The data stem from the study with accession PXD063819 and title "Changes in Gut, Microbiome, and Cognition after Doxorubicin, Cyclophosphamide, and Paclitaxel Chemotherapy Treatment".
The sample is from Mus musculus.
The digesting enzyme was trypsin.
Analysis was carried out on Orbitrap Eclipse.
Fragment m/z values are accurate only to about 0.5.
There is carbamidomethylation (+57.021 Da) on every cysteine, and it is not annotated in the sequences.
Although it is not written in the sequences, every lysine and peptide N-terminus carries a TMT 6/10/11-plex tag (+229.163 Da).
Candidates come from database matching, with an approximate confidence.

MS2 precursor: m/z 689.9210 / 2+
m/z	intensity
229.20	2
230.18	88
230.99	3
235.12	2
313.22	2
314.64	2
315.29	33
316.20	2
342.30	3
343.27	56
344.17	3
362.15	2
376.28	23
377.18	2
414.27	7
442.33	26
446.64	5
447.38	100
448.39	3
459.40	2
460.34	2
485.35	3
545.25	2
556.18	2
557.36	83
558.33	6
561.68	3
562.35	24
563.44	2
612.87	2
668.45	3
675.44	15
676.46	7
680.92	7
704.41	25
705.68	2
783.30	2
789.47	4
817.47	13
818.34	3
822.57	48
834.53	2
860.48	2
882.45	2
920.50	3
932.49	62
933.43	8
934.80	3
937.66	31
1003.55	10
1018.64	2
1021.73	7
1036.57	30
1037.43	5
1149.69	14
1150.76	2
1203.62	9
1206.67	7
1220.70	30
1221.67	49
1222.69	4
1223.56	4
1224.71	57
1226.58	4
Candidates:
* LVDFLDAK (confidence 0.99)
Mods: only the fixed ones | Molecular formula: C59[13C]8H109N11[15N]2O17 | Bonds covered: 7 of 7 | Protein: Serpin I2 (Serpini2, Q9JK88) | Position in protein: 137-144 | Protein's organism: Mus musculus | Precursor neutral mass: 1377.827 Da
What each peak is: {"315.29": "a1+", "343.27": "b1+", "376.28": "y1+", "377.18": "y1+ M+1", "414.27": "a2+", "442.33": "b2+", "447.38": "y2+", "448.39": "y2+ M+1", "557.36": "b3+", "558.33": "b3+ M+1", "562.35": "y3+", "563.44": "y3+ M+1", "675.44": "y4+", "680.92": "parent-H2O++", "704.41": "b4+", "789.47": "a5+", "817.47": "b5+", "818.34": "b5+ M+1", "822.57": "y5+", "920.50": "y6-NH3+", "932.49": "b6+", "933.43": "b6+ M+1", "937.66": "y6+", "1003.55": "b7+", "1036.57": "y7+", "1037.43": "y7+ M+1"}